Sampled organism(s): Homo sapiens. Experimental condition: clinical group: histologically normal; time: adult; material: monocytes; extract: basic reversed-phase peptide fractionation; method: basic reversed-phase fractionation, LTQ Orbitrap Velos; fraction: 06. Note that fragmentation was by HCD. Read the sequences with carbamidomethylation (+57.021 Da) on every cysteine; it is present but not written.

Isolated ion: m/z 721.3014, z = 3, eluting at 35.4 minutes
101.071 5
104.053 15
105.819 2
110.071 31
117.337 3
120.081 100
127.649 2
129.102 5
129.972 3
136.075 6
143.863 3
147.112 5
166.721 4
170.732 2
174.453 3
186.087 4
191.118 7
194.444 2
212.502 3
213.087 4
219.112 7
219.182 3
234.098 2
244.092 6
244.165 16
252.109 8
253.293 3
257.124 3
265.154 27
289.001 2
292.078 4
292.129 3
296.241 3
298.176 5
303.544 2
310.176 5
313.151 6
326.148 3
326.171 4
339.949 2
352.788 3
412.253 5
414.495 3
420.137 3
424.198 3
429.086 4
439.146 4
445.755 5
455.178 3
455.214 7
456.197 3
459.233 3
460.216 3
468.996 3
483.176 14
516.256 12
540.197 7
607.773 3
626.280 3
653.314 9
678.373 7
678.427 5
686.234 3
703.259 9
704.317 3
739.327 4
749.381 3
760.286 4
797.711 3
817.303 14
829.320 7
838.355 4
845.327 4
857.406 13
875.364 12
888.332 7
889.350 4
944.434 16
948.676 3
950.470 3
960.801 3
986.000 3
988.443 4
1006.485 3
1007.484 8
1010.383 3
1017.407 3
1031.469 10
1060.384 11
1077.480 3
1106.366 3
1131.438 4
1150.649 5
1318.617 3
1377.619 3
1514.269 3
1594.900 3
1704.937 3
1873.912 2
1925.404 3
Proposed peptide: (+43.01)-GMGGHGYGGAGDASSGFHGGHFV [99%]
Modified residues: carbamylation on the N-terminus
Molecular formula: C92H124N30O30S
Error: +0.2 ppm
Share of listed intensity explained: 52%
Source protein: Heterogeneous nuclear ribonucleoprotein H3 (HNRNPH3, P31942)
Neutral mass: 2160.882 Da
Order taken from the database: G1-H5, G11-D12, G16-F17, G20-H21, F22-V23
Fragment assignments: 265.15 = y(2) | 459.23 = y(4) | 516.26 = y(5) | 653.31 = y(6) | 857.41 = y(8) | 944.43 = y(9) | 1031.47 = y(10) | 483.18 = b(5) | 540.20 = b(6) | 703.26 = b(7) | 760.29 = b(8) | 817.30 = b(9) | 888.33 = b(10) | 1060.38 = b(12) | 455.18 = a(5) | 186.09 = int(GGA) | 244.09 = int(AGD) | 252.11 = int(GGH) | 292.13 = int(SGF) | 104.05 = immonium M | 110.07 = immonium H | 120.08 = immonium F | 136.08 = immonium Y